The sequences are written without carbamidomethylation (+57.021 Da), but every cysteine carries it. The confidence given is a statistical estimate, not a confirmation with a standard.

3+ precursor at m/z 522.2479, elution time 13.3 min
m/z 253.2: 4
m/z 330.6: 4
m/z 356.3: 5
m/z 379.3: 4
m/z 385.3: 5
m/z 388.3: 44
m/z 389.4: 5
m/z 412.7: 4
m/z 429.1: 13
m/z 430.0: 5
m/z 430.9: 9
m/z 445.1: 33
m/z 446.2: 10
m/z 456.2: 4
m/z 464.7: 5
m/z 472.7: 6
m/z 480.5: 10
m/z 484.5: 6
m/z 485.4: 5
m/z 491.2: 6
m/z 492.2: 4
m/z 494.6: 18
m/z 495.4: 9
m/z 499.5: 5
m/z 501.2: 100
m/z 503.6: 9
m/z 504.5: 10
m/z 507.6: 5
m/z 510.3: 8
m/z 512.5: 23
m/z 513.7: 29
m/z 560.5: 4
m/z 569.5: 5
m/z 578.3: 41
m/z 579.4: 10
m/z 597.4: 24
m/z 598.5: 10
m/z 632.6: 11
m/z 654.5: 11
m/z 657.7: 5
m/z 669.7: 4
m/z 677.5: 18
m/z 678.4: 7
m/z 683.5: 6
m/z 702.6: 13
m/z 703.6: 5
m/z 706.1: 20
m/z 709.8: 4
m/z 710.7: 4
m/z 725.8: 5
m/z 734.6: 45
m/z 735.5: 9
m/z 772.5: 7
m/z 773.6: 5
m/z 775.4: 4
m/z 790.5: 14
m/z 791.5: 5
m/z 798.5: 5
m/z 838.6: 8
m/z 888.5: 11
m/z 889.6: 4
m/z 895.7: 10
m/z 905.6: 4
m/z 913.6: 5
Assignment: PGM(+15.99)SRDDLVSTNEK (near certain, 99%)
Formula: C62H105N19O26S
Backbone bonds with an ion: 8 of 13
Protein: Malate dehydrogenase (mdh, P49814)
Location: 89-102
Species: Bacillus subtilis
Observed mass: 1563.722 Da
Explained peaks:
388.3 b7(2+)
445.1 b8(2+)
491.2 y4
494.6 b9(2+)
578.3 y5
579.4 y5 isotope
632.6 y11(2+)
677.5 y6
678.4 y6 isotope
706.1 y12(2+)
734.6 y13(2+)
775.4 b7
790.5 y7
791.5 y7 isotope
888.5 b8
889.6 b8 isotope
905.6 y8

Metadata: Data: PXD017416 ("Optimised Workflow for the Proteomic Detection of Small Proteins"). This one is from Bacillus subtilis subsp. subtilis str. 168. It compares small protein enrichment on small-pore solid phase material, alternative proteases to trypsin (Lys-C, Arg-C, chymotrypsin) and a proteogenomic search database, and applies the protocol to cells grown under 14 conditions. Experimental condition: strain: 168 trp+; material: cells (intracellular proteins); extract: Lys-C digest; method: LTQ Orbitrap Elite, CID. Protein cleavage by trypsin. Peptides were fragmented with CID. Expect fragment mass errors of up to 0.5 m/z.